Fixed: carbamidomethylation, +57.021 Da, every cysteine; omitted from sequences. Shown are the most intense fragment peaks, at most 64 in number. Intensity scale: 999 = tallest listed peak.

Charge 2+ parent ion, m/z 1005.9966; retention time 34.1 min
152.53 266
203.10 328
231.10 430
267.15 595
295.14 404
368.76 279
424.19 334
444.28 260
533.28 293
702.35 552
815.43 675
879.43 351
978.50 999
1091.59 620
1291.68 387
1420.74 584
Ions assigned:
978.50: y8
815.43: y7
1091.59: y9
1420.74: y12
702.35: y6
231.10: b2
1291.68: y11
203.10: a2
Ranked matches:
1. TEGTAMESLLYLNNNNVK (90%)
Formula: C85H139N23O31S; Explained intensity: 62%; Observed mass: 2009.979 Da; Stretches of unproven order: T1-E2, G3-M6, S8-L9, N13-K18

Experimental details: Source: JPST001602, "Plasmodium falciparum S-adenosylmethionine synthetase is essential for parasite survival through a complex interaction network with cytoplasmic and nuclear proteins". The sample: organism: Plasmodium falciparum; strain: NF54; extract: streptavidin pull-down of biotinylated proteins; method: nanoLC-MS/MS Orbitrap Exploris 480 DDA positive mode. enzyme=trypsin. Fragmentation = HCD.